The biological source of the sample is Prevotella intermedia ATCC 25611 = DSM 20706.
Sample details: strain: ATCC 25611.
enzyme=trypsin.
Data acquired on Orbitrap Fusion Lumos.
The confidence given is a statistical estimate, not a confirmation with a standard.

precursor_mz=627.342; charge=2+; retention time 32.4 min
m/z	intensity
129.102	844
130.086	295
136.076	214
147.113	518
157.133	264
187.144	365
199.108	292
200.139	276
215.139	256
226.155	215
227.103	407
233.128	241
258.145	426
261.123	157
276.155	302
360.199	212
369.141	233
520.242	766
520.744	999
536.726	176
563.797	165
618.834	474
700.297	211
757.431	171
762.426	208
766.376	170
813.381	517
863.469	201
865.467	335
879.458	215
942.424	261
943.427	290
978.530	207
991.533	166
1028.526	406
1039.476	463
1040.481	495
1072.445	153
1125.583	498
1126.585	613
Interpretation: KPYFTELVEK
Reliability: almost certain
Could also be: -
Modified residues: none | Formula: C60H92N12O17 | Theoretical neutral mass: 1252.6703 Da | Bond coverage: 7 of 9 | Neutral mass: 1252.669 Da | Stretches of unproven order: F4-E6
Annotated peaks:
y1-H2O+ 129.102
y1-NH3+ 130.086
Y immonium 136.076
y1+ 147.113
b2+ 226.155
y2-H2O+ 258.145
y2+ 276.155
precursor-NH3++ 618.834
b6+ 766.376
y7+ 865.467
b7+ 879.458
b8+ 978.530
y8+ 1028.526
y9+ 1125.583
y9+ 13C 1126.585
Probably co-isolated: LTPELC[Carbamidomethyl]ETYK, 2+, precursor 627.31. Ions: b2+ 215.139, y5+ 700.297, y6+ 813.381, y7+ 942.424, y8+ 1039.476